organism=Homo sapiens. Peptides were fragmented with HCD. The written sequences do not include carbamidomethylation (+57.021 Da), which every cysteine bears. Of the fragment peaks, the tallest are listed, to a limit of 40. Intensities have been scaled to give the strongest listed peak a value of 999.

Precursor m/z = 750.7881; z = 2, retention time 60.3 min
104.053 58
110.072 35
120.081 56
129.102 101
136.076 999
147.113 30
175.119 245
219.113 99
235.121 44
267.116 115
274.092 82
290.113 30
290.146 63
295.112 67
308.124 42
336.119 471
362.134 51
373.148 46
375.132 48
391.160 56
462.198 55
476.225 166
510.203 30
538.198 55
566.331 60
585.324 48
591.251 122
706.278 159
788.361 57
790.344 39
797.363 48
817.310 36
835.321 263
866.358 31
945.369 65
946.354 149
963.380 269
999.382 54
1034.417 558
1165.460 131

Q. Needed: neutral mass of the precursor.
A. Computed: 1499.562 Da. Method: (m/z − 1.00728) × 2.

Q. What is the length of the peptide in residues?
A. Its length is 12 residues.

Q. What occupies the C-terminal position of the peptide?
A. Arginine, R.

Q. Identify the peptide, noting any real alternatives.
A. GDYMAQEDDWDR, 99%

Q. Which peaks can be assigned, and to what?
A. imm. M 104.053, imm. Y 136.076, y1 175.119, int(YM-CO) 267.116, y2 290.146, int(YM) 295.112, a3 308.124, b3 336.119, y3 476.225, a5 510.203, b5 538.198, y4 591.251, y5 706.278, y6-H2O 817.310, y6 835.321, y7-H2O 945.369, y7-NH3 946.354, y7 963.380, y8 1034.417, y9 1165.460